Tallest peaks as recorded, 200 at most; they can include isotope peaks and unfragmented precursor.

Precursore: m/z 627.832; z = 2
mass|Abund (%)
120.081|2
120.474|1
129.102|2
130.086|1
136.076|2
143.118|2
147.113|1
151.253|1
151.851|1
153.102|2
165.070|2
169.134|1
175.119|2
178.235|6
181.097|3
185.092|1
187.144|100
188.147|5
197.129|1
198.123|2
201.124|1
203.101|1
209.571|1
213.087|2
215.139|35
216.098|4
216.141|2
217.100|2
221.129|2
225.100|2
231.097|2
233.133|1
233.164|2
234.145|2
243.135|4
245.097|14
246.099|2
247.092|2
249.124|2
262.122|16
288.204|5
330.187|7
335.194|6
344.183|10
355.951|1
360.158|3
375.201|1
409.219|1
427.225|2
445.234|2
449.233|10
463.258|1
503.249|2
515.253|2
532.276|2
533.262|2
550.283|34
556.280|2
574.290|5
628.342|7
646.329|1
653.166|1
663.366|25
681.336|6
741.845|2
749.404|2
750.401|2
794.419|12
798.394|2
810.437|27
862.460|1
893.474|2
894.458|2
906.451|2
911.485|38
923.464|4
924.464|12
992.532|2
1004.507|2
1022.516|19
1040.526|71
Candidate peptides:
1. TLETFITNTSK, 0.99
Modifications: none
Molecular formula: C55H91N13O20
Calculated monoisotopic mass: 1253.6503 Da
Species: Trichoplusia ni
Neutral mass: 1253.649 Da
Order not shown by the fragments: T1-L2
Ion assignments: {"187.144": "a2", "1040.526": "y9", "911.485": "y8", "215.139": "b2", "550.283": "y5", "810.437": "y7", "663.366": "y6", "1022.516": "y9-H2O", "344.183": "b3", "449.233": "y4", "335.194": "y3", "188.147": "a2 iso1", "574.290": "b5-H2O", "243.135": "internal LE", "216.098": "internal TN", "231.097": "internal ET", "894.458": "y8-NH3", "213.087": "internal ET-H2O", "445.234": "b4", "533.262": "y5-NH3", "120.081": "immonium F", "249.124": "internal TF", "532.276": "y5-H2O", "893.474": "y8-H2O", "234.145": "y2", "216.141": "b2 iso1", "129.102": "y1-H2O", "221.129": "internal TF-CO", "203.101": "internal ET-CO", "463.258": "internal TFIT", "130.086": "y1-NH3", "197.129": "b2-H2O", "147.113": "y1"}

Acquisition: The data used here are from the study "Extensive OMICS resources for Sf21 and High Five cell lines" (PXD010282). Organisms in this study: Spodoptera frugiperda and Trichoplusia ni. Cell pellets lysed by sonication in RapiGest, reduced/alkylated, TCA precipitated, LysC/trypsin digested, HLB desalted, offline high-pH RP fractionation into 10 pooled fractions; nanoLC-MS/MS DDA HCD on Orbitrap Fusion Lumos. Sample conditions: strain: High Five; material: cells; extract: tryptic peptides, high pH reversed-phase prefractionated; method: MaxQuant Andromeda peak list, HCD FTMS. Enzymatic digestion was performed using trypsin. Multiply charged fragments may be listed at their singly charged m/z, since the data were charge-deconvoluted.